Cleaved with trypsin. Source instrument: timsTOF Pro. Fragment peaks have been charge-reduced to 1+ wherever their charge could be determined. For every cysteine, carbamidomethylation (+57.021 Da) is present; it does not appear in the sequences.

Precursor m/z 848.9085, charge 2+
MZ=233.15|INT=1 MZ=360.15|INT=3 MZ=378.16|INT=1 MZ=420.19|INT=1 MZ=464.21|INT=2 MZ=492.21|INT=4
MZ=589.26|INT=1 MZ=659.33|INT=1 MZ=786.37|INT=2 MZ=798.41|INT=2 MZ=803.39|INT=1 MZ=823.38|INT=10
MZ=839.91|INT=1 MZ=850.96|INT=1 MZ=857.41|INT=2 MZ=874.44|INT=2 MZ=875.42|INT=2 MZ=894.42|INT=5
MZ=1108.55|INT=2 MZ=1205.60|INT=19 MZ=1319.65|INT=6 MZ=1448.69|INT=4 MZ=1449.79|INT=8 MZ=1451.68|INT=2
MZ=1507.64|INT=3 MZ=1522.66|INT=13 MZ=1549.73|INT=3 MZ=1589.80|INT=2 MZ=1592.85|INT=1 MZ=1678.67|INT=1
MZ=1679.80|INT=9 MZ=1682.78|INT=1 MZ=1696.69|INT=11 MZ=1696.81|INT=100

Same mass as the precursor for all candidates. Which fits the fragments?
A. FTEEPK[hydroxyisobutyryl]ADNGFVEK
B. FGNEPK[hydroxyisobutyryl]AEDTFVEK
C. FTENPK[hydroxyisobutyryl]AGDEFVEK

Select C (FTENPK[hydroxyisobutyryl]AGDEFVEK).

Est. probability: 0.90
Peaks accounted for:
  823.38 y7
  894.42 y8
  1108.55 y9
  1205.60 y10
  1319.65 y11
  1448.69 y12
  1549.73 y13
  378.16 b3
  492.21 b4
  589.26 b5
  803.39 b6
  874.44 b7
  360.15 b3-H2O
  786.37 b6-NH3
  857.41 b7-NH3
  464.21 a4
  1696.81 p